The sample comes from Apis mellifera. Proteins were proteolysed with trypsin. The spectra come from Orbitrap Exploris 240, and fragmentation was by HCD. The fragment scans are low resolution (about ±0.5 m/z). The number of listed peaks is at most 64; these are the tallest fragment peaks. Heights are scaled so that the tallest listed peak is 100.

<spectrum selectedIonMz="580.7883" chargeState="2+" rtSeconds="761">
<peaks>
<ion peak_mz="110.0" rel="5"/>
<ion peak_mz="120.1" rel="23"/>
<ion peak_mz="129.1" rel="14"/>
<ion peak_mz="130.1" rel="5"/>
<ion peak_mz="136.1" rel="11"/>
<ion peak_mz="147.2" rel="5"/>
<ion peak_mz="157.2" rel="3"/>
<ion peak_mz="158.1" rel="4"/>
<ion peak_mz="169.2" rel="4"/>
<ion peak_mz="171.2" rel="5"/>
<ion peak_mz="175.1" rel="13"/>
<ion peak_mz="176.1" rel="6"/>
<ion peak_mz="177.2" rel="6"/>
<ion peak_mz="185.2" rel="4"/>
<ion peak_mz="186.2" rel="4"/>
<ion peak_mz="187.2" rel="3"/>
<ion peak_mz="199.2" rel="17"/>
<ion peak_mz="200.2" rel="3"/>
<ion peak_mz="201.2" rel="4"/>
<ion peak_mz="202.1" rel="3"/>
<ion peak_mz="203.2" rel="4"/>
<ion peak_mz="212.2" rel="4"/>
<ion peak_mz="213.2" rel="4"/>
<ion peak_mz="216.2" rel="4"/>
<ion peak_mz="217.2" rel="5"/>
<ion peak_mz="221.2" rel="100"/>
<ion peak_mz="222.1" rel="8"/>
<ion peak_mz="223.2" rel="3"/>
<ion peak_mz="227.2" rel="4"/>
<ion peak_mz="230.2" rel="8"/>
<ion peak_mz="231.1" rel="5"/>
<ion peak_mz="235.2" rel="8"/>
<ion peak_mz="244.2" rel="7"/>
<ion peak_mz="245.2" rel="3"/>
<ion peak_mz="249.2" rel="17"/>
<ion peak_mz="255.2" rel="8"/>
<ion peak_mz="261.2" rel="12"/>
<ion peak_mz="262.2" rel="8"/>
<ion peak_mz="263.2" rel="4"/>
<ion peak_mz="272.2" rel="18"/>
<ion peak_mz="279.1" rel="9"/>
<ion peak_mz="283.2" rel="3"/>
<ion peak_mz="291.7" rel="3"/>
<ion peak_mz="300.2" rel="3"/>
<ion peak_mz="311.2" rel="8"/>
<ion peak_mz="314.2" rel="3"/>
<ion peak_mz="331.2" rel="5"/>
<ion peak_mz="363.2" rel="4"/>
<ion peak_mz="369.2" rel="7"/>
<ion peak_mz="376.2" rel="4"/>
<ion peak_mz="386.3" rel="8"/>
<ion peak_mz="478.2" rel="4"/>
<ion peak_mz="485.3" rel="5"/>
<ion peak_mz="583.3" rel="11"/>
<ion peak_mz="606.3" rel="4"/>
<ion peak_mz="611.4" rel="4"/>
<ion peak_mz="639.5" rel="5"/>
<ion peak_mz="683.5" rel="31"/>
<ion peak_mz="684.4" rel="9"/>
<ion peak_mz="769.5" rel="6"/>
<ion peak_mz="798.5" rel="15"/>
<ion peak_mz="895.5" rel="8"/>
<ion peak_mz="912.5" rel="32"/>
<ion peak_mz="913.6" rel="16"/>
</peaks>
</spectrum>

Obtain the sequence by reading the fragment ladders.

The precursor, m/z 580.7883 with charge state 2+, has neutral mass 1159.562 Da.

The y-ion series, read from the C-terminus, with a start of 19.018 (water plus a proton):
y1 175.1: +156.1 = R
y2 272.2: +97.1 = P
y3 386.3: +114.1 = N
y4 485.3: +99.0 = V
y6 683.5: +198.2 = a mass that would fit P + T, or V + V
y7 798.5: +115.0 = D
y8 912.5: +114.0 = N
Whole peptide (MH+) minus the last y ion: 248.1 = a mass that would fit F + T, or M(+15.99) + T

Take a proton (1.007) as the start and read the b series from the N-terminus:
b2 249.2: +248.2 = a mass that would fit F + T, or M(+15.99) + T
b3 363.2: +114.0 = N
b4 478.2: +115.0 = D

Together the steps give [248.2 Da]ND[198.2 Da]VNPR, with each open stretch written as its mass.

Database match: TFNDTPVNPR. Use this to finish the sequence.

The gap of 248.2 is TF, calculated 248.116.
The gap of 198.2 is TP, calculated 198.100.
Calculated mass 1159.562 Da; observed 1159.562 Da.

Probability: 0.99
Explained peaks: 120.1 = imm(F), 157.2 = y1-H2O, 158.1 = y1-NH3, 175.1 = y1, 221.2 = a2, 249.2 = b2, 255.2 = y2-NH3, 272.2 = y2, 291.7 = y5 2+, 363.2 = b3, 386.3 = y3, 478.2 = b4, 485.3 = y4, 683.5 = y6, 684.4 = y6 isotope, 798.5 = y7, 895.5 = y8-NH3, 912.5 = y8, 913.6 = y8 isotope